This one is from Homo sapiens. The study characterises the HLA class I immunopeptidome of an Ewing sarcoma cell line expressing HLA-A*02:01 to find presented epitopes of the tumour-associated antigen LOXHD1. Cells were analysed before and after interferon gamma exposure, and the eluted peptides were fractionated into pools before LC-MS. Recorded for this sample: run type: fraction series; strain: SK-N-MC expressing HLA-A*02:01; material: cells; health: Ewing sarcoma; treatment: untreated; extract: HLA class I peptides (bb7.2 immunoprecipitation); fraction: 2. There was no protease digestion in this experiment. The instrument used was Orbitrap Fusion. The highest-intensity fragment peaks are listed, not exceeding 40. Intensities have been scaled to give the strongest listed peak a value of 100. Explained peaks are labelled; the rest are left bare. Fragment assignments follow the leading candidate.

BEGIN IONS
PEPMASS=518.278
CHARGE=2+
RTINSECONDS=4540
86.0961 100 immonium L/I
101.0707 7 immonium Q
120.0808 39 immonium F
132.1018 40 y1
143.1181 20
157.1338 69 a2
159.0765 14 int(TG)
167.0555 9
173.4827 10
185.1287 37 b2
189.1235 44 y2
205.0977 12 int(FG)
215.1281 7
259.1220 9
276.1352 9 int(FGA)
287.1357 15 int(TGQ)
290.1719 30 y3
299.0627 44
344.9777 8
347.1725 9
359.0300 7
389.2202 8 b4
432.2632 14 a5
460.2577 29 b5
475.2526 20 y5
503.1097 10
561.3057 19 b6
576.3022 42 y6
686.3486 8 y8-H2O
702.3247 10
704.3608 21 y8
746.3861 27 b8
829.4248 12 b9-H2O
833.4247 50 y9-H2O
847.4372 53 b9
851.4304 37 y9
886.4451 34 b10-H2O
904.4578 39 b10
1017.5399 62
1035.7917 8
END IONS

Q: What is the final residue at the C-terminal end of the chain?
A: Leucine or isoleucine, L/I.

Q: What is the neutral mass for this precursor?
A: The m/z less the proton mass (1.00728), all multiplied by 2, is 1034.541 Da.

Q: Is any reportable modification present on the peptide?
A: No modification to report.

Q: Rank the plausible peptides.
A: AIFGATGQTGL
Confidence: 0.99
Other contenders: n/a

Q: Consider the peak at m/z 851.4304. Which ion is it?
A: The annotation at m/z 851.4304 is y9, which stands for the last 9 residues (FGATGQTGL), charge 1+.